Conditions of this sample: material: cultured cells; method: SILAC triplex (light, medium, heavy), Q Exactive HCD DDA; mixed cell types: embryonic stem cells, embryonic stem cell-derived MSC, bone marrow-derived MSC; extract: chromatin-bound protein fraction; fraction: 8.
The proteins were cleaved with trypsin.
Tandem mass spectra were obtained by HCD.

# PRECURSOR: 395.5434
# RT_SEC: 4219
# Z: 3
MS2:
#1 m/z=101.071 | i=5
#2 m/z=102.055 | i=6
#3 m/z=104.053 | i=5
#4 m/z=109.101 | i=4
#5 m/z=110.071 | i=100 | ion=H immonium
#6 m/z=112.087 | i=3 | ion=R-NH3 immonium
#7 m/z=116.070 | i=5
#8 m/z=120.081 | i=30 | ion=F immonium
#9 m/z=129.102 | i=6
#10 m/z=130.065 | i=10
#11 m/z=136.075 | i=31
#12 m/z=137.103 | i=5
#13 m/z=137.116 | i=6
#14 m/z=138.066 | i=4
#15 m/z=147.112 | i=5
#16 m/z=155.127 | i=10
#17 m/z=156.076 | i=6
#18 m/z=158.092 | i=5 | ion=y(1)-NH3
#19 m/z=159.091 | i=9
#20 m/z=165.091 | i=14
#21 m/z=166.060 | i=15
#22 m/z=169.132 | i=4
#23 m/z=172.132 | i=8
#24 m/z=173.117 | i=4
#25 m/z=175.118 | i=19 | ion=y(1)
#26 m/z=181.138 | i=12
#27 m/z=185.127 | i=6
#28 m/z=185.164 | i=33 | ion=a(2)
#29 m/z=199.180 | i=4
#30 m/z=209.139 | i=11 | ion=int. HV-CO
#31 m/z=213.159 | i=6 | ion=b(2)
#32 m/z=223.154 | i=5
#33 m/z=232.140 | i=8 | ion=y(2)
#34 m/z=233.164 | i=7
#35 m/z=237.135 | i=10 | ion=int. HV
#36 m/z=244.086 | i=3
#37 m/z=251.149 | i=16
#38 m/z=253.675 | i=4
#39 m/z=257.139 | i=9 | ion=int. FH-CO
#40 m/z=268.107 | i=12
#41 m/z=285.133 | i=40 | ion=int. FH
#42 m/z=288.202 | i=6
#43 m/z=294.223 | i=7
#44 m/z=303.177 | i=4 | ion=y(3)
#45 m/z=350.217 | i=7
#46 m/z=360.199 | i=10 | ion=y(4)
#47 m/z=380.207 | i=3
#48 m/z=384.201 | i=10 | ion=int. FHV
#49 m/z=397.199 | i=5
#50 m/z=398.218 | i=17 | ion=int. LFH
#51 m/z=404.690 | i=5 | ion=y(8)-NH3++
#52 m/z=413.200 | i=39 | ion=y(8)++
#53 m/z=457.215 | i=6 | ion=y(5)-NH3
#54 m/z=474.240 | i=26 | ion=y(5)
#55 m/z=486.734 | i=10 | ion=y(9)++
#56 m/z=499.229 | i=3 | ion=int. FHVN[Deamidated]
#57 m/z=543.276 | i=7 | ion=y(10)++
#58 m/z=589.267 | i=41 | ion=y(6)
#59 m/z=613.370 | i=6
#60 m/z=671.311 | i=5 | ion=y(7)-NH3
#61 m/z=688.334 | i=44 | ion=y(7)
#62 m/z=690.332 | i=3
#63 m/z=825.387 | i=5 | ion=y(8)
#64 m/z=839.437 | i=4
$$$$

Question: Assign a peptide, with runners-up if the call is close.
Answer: VLFHVN[Deamidated]NGAGR, 95%

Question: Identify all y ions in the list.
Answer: y1, y2, y3, y4, y5, y6, y7, y8, y9 and y10.